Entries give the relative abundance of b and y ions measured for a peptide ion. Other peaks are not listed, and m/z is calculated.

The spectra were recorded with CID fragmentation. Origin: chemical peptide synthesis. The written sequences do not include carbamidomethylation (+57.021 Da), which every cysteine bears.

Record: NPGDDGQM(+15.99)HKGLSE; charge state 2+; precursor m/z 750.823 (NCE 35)
235.092: 3 "y(2)";
384.151: 6 "b(4)";
405.198: 2 "y(4)";
473.227: 1 "y(8)++";
499.178: 16 "b(5)";
533.293: 10 "y(5)";
548.727: 3 "b(10)++";
559.251: 14 "y(10)++";
577.238: 10 "b(11)++";
616.764: 8 "y(11)++";
633.780: 37 "b(12)++";
645.275: 100 "y(12)++";
670.352: 10 "y(6)";
677.296: 28 "b(13)++";
684.258: 7 "b(7)";
693.801: 94 "y(13)++";
817.387: 6 "y(7)";
831.294: 1 "b(8)";
945.446: 2 "y(8)";
968.353: 7 "b(9)";
1002.467: 28 "y(9)";
1096.448: 2 "b(10)";
1117.494: 14 "y(10)";
1232.521: 8 "y(11)";
1289.543: 6 "y(12)"

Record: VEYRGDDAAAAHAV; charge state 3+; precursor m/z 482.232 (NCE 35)
189.123: 1 "y(2)";
229.118: 18 "b(2)";
234.632: 5 "y(5)++";
270.150: 14 "y(6)++";
303.156: 1 "b(5)++";
305.669: 3 "y(7)++";
326.182: 4 "y(3)";
360.669: 4 "b(6)++";
363.182: 1 "y(8)++";
397.219: 33 "y(4)";
418.183: 20 "b(7)++";
449.207: 9 "y(10)++";
453.701: 34 "b(8)++";
468.257: 71 "y(5)";
489.220: 5 "b(9)++";
524.738: 14 "b(10)++";
527.257: 4 "y(11)++";
539.294: 55 "y(6)";
548.283: 1 "b(4)";
560.257: 2 "b(11)++";
608.789: 100 "y(12)++";
610.331: 9 "y(7)";
628.786: 6 "b(12)++";
664.305: 10 "b(13)++";
673.310: 25 "y(13)++";
720.331: 3 "b(6)";
725.358: 2 "y(8)";
835.358: 6 "b(7)";
906.395: 15 "b(8)";
977.432: 4 "b(9)"

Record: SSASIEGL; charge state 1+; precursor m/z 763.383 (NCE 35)
246.108: 3 "b(3)";
318.166: 9 "y(3)";
333.140: 4 "b(4)";
431.250: 16 "y(4)";
446.225: 52 "b(5)";
518.282: 20 "y(5)";
575.267: 100 "b(6)";
589.319: 23 "y(6)";
632.289: 47 "b(7)";
676.351: 2 "y(7)"

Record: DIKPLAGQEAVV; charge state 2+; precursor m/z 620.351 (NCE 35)
217.155: 3 "y(2)";
229.118: 1 "b(2)";
357.213: 6 "b(3)";
417.234: 1 "y(4)";
476.759: 2 "b(9)++";
506.295: 7 "y(10)++";
512.277: 24 "b(10)++";
561.811: 100 "b(11)++";
567.350: 5 "b(5)";
602.314: 6 "y(6)";
638.387: 8 "b(6)";
673.352: 3 "y(7)";
695.409: 1 "b(7)";
823.467: 3 "b(8)";
883.488: 24 "y(9)";
952.510: 3 "b(9)";
1011.583: 6 "y(10)";
1023.547: 16 "b(10)";
1122.615: 3 "b(11)"

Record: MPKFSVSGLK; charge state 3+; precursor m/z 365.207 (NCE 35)
202.629: 2 "y(4)++";
317.218: 2 "y(3)";
345.686: 4 "b(6)++";
404.250: 12 "y(4)";
433.261: 2 "y(8)++";
481.787: 100 "y(9)++";
737.419: 3 "y(7)"

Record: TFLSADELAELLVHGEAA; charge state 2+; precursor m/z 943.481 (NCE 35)
347.156: 1 "y(4)";
362.207: 2 "b(3)";
449.239: 2 "b(4)";
484.215: 23 "y(5)";
520.277: 2 "b(5)";
583.283: 18 "y(6)";
626.333: 2 "y(12)++";
635.304: 5 "b(6)";
683.846: 2 "y(13)++";
696.367: 40 "y(7)";
719.365: 3 "y(14)++";
762.881: 3 "y(15)++";
764.346: 7 "b(7)";
770.406: 13 "b(14)++";
798.917: 19 "b(15)++";
809.452: 26 "y(8)";
819.423: 9 "y(16)++";
863.438: 95 "b(16)++";
877.430: 16 "b(8)";
892.957: 2 "y(17)++";
898.957: 100 "b(17)++";
948.467: 3 "b(9)";
1009.531: 34 "y(10)";
1077.510: 18 "b(10)";
1122.615: 14 "y(11)";
1190.594: 34 "b(11)";
1251.658: 9 "y(12)";
1303.678: 13 "b(12)";
1366.685: 13 "y(13)";
1402.746: 12 "b(13)";
1437.722: 5 "y(14)";
1524.754: 9 "y(15)";
1539.805: 8 "b(14)";
1637.838: 2 "y(16)";
1725.869: 2 "b(16)"

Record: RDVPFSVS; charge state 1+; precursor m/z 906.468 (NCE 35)
272.135: 18 "b(2)";
371.204: 14 "b(3)";
536.271: 12 "y(5)";
615.325: 13 "b(5)";
635.340: 6 "y(6)";
702.357: 30 "b(6)";
801.425: 100 "b(7)"

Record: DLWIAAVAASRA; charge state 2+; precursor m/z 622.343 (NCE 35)
404.225: 9 "y(4)";
475.262: 4 "y(5)";
528.282: 9 "b(4)";
577.819: 100 "b(11)++";
599.319: 13 "b(5)";
670.356: 4 "b(6)";
769.424: 9 "b(7)";
840.461: 13 "b(8)";
911.499: 26 "b(9)";
998.531: 9 "b(10)"

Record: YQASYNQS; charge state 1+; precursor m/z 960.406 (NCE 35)
292.129: 8 "b(2)";
348.151: 10 "y(3)";
363.166: 5 "b(3)";
450.198: 8 "b(4)";
511.215: 15 "y(4)";
598.247: 23 "y(5)";
613.262: 31 "b(5)";
669.284: 62 "y(6)";
727.305: 47 "b(6)";
797.342: 5 "y(7)";
855.363: 100 "b(7)"

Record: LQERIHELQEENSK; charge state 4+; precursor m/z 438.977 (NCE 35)
147.113: 5 "y(1)";
174.598: 2 "y(3)++";
234.145: 10 "y(2)";
239.119: 2 "y(4)++";
242.150: 7 "b(2)";
303.640: 7 "y(5)++";
340.526: 7 "b(8)+++";
348.188: 61 "y(3)";
367.669: 10 "y(6)++";
371.193: 7 "b(3)";
371.844: 20 "y(9)+++";
383.212: 88 "b(9)+++";
389.222: 22 "b(6)++";
409.539: 15 "y(10)+++";
424.211: 20 "y(7)++";
426.226: 78 "b(10)+++";
453.743: 34 "b(7)++";
461.572: 2 "y(11)+++";
469.241: 20 "b(11)+++";
477.230: 51 "y(4)";
488.733: 5 "y(8)++";
504.586: 20 "y(12)+++";
507.255: 39 "b(12)+++";
510.285: 71 "b(8)++";
527.294: 7 "b(4)";
536.266: 15 "b(13)+++";
547.273: 20 "y(13)+++";
557.262: 78 "y(9)++";
574.315: 100 "b(9)++";
606.273: 78 "y(5)";
613.804: 5 "y(10)++";
638.836: 54 "b(10)++";
703.357: 5 "b(11)++";
734.332: 7 "y(6)";
777.437: 5 "b(6)"